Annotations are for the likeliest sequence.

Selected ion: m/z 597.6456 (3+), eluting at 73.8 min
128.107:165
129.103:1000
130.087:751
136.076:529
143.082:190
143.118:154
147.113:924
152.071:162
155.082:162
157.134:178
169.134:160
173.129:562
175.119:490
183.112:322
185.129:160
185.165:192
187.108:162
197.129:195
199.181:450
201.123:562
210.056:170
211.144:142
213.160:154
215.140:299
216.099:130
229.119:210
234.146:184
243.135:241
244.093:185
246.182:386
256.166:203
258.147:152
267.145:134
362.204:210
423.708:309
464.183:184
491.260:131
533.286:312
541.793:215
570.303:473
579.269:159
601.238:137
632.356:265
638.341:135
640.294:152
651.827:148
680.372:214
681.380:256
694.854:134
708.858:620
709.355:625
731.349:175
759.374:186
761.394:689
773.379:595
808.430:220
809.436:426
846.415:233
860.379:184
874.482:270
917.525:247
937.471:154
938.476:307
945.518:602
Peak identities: [(147.113, "y1+ +K"), (246.182, "y2+ +V"), (709.355, "y6+"), (846.415, "y7+ +H"), (423.708, "y7++"), (533.286, "b4+"), (267.145, "b4++"), (632.356, "b5+ +V"), (761.394, "b6+ +E"), (874.482, "b7+ +L"), (945.518, "b8+ +A"), (541.793, "b9++ +H"), (570.303, "b10++ +G"), (708.858, "b12++ +YN"), (773.379, "b13++ +E"), (129.103, "y1-H2O+"), (130.087, "y1-NH3+"), (917.525, "a8+"), (157.134, "internal LA-CO"), (185.129, "internal LA"), (201.123, "internal VE-CO"), (215.140, "internal EL-CO"), (216.099, "internal NE-CO"), (229.119, "internal VE"), (243.135, "internal EL"), (244.093, "internal NE"), (464.183, "internal GYNE"), (136.076, "immonium Y")]
Rank 1: RTFQVELAHGYNEVK
Estimated confidence: 99%
Mods: none
Molecular formula: C80H123N23O24
Calculated monoisotopic mass: 1789.9111 Da
Mass error: +2.1 ppm
Share of listed intensity explained: 60%
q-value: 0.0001
From protein: Protein F37C4.5 (F37C4.5, O44400)
Species: Caenorhabditis elegans
Measured neutral mass: 1789.915 Da

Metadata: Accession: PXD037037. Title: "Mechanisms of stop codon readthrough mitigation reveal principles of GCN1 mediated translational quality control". Organisms in this study: Caenorhabditis elegans and Homo sapiens. enzyme=trypsin. Instrument: Q Exactive HF; fragmentation: HCD.